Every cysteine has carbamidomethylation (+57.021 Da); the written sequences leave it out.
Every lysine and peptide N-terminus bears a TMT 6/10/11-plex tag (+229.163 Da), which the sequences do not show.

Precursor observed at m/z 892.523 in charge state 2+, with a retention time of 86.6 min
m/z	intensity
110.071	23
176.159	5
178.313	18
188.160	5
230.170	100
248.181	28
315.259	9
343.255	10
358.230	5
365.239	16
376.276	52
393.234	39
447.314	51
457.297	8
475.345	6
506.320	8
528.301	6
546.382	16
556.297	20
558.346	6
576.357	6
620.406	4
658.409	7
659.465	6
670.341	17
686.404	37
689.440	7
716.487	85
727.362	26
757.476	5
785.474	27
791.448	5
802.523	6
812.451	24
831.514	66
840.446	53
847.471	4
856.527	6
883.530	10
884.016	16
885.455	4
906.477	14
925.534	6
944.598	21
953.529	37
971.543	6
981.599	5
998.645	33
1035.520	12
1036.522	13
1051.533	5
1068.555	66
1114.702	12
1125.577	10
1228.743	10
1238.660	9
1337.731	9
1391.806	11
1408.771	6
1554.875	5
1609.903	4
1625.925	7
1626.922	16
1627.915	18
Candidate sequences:
#1 YYNGLIDGLVAK - 0.99
Molecular formula: C78[13C]8H136N16[15N]2O22; Backbone bonds with an ion: 11 of 11; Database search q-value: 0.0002; Precursor neutral mass: 1783.031 Da; Order not shown by the fragments: none
Fragment ions: whole tag (230.17), a1 (365.24), y1 (376.28), b1 (393.23), y2 (447.31), a2 (528.30), y3 (546.38), b2 (556.30), y4 (659.47), b3 (670.34), y5 (716.49), b4 (727.36), a5 (812.45), y6 (831.51), b5 (840.45), precursor-NH3 2+ (884.02), a6 (925.53), y7 (944.60), b6 (953.53), b7-NH3 (1051.53), b7 (1068.56), y9 (1114.70), b8 (1125.58), y10 (1228.74), b9 (1238.66), b10 (1337.73), y11 (1391.81), b11 (1408.77)

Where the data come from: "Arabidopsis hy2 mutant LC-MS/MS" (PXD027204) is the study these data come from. Sample from Arabidopsis thaliana. Protease: trypsin. Recorded with HCD fragmentation (instrument: Orbitrap Fusion Lumos).